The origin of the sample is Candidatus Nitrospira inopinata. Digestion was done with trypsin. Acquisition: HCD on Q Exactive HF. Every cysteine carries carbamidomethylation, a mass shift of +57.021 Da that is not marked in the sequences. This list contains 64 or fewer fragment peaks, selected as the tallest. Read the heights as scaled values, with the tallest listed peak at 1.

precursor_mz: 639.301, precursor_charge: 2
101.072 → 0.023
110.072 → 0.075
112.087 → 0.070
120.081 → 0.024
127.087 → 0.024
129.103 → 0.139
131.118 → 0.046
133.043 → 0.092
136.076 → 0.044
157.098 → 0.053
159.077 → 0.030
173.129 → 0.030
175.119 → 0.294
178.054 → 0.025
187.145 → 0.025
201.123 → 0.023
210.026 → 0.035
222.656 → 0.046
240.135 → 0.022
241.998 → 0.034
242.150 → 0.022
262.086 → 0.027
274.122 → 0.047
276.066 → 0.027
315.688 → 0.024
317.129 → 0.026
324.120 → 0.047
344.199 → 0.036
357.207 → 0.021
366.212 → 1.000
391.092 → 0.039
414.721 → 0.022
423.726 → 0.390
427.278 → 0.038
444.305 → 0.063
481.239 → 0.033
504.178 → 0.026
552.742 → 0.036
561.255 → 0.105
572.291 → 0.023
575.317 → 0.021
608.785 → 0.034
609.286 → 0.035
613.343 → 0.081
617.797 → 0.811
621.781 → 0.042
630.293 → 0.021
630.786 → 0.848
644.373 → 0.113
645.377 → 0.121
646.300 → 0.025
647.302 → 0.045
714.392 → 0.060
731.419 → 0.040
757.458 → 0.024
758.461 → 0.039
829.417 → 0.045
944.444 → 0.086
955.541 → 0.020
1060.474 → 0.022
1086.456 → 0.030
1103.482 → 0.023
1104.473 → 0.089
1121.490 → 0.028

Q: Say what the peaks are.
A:
175.119 → y1 +R
444.305 → y3 +LR
315.688 → y5 2+ +GE
731.419 → y6 +T
366.212 → y6 2+
423.726 → y7 2+ +D
481.239 → y8 2+ +D
561.255 → y9 2+ +C
157.098 → b1 +[Carbamyl]-L
317.129 → b2 +C
1103.482 → b9
427.278 → y3-NH3
613.343 → y5-NH3
714.392 → y6-NH3
357.207 → y6-H2O 2+
829.417 → y7-NH3
414.721 → y7-H2O 2+
944.444 → y8-NH3
1104.473 → y9-NH3
552.742 → y9-NH3 2+
1086.456 → b9-NH3
129.103 → a1
630.293 → parent-H2O 2+
630.786 → parent-NH3 2+
159.077 → internal TG
276.066 → internal CD
391.092 → internal CDD
112.087 → immonium R-NH3
133.043 → immonium C(cam)

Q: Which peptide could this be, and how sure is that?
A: [Carbamyl]-LCDDTGELRR - 85%

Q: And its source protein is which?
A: Molybdopterin synthase sulfur carrier subunit (NITINOP_3044, A0A0S4KXD4), residues 45 to 54.